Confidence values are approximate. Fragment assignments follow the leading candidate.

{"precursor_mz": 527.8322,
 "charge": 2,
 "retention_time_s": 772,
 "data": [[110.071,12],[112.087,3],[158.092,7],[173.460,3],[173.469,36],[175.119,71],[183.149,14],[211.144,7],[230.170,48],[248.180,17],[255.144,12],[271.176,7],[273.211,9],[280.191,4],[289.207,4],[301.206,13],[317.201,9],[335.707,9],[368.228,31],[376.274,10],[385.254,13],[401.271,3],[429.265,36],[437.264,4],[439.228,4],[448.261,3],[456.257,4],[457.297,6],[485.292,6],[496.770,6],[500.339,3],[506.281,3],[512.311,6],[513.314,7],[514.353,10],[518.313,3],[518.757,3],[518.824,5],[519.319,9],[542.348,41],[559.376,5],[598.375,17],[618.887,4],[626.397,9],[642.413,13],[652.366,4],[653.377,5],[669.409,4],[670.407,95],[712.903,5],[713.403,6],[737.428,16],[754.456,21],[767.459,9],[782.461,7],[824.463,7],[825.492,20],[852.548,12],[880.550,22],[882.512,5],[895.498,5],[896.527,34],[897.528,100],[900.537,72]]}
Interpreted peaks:
- 175.119: y(1) +R
- 385.254: y(3) +PI
- 513.314: y(4) +Q
- 626.397: y(5) +I
- 754.456: y(6) +Q
- 301.206: b(1) +[TMT6plex]-A
- 429.265: b(2) +Q
- 542.348: b(3) +I
- 670.407: b(4) +Q
- 767.459: b(5) +P
- 880.550: b(6) +I
- 158.092: y(1)-NH3
- 271.176: y(2)-NH3
- 368.228: y(3)-NH3
- 737.428: y(6)-NH3
- 653.377: b(4)-NH3
- 273.211: a(1)
- 401.271: a(2)
- 514.353: a(3)
- 642.413: a(4)
- 852.548: a(6)
- 518.824: p-H2O++
- 519.319: p-NH3++
- 183.149: int. PI-CO
- 211.144: int. PI
- 112.087: imm. R-NH3
- 230.170: intact tag
Suggested sequence: [TMT6plex]-AQIQPIR, probability 99%
Modifications: a TMT 6/10/11-plex tag on the N-terminus; Error: +0.1 ppm; Intensity explained: 54%; Measured neutral mass: 1053.650 Da

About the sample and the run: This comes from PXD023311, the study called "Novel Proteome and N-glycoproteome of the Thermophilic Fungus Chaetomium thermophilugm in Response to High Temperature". The sample comes from Thermochaetoides thermophila. Experimental condition: strain: CGMCC 3.17990; material: mycelium; medium: CCM medium; time: 3 days growth; temperature: 30, 50 and 55 °C mixed in one TMT set; fraction: 1. Digestion: trypsin. Run on Q Exactive Plus, fragmented with HCD.